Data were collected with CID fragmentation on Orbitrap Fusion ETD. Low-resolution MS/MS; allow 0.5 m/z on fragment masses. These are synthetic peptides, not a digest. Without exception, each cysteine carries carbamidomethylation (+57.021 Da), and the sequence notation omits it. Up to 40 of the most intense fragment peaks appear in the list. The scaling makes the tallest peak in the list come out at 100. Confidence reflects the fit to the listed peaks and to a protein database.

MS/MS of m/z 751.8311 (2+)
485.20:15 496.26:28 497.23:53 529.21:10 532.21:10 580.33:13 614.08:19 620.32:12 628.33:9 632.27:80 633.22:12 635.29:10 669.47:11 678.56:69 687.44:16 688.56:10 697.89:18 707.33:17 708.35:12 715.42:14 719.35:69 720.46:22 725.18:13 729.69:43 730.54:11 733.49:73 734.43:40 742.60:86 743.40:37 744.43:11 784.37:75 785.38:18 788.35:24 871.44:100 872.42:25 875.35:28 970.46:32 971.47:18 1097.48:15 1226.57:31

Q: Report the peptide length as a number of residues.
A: The peptide has 12 residues.

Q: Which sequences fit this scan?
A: RPCEQISPEEEE
ID confidence: secure, 98%

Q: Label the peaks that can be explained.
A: 632.27 is y5, 633.22 is y5 M+1, 678.56 is b11^2, 719.35 is y6, 720.46 is y6 M+1, 742.60 is precursor-H2O^2, 784.37 is b6, 785.38 is b6 M+1, 871.44 is b7, 872.42 is b7 M+1, 1097.48 is b9, 1226.57 is b10

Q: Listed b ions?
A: b6, b7, b9, b10 and b11.

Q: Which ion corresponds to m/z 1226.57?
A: The peak at m/z 1226.57 belongs to b10, i.e. the first 10 residues (RPCEQISPEE), charge 1+.

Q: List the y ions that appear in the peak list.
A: y5 and y6.

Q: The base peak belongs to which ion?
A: The m/z 871.44 peak is b7, meaning the first 7 residues (RPCEQIS), charge 1+.